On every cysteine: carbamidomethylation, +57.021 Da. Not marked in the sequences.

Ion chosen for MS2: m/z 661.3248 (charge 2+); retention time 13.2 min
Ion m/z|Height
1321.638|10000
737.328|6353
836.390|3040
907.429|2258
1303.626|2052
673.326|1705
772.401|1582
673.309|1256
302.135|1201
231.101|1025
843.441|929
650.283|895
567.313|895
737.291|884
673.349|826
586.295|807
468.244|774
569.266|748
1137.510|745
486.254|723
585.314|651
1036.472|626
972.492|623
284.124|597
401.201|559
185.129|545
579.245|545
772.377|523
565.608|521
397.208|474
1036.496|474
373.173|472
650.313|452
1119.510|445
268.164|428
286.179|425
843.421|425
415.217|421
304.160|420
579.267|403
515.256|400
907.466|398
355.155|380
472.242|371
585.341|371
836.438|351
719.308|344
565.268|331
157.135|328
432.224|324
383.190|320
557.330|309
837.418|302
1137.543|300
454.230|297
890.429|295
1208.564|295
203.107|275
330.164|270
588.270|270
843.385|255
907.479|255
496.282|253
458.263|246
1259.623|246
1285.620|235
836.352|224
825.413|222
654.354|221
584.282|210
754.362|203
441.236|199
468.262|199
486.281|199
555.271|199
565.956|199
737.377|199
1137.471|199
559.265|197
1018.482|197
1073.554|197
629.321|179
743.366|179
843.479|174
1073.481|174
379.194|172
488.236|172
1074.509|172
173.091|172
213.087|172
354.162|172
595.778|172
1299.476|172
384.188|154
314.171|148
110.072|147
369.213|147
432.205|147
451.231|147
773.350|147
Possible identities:
  LATEAVSAM(+15.99)QER (very high)
Chemical formula: C53H92N16O21S | Theoretical neutral mass: 1320.6344 Da | Matched intensity: 64% | Backbone bonds with an ion: 10 of 11 | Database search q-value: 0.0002 | Residues whose order the peaks leave open: E11-R12
Matched peaks:
ion	m/z
a_2	157.14
b_2	185.13
b_3-H2O	268.16
internal-ATE-H2O	284.12
b_3	286.18
internal-ATE	302.14
y_2	304.16
internal-ATEA	373.17
b_4-H2O	397.21
internal-TEAV	401.20
b_4	415.22
y_3	432.22
a_5	458.26
b_5-H2O	468.24
b_5	486.25
y_4-CH4SO	515.26
a_6	557.33
b_6-H2O	567.31
y_10++	569.27
y_4	579.25
b_6	585.31
y_5-CH4SO	586.30
y_11-H2O++	595.78
parent-CH4SO++	629.32
y_5	650.28
b_7-H2O	654.35
y_6-CH4SO	673.33
y_6-H2O	719.31
y_6	737.33
y_7	836.39
b_9	890.43
y_8	907.43
b_10	1018.48
y_9	1036.47
y_10-H2O	1119.51
y_10	1137.51
y_11	1208.56
parent	1321.64

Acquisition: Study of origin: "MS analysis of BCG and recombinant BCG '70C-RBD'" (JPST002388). Sample conditions: organism: Mycobacterium bovis BCG; medium: Sauton medium; extract: SDS-PAGE gel band, in-gel trypsin digest. Enzymatic digestion was performed using trypsin. Acquired on TripleTOF 5600.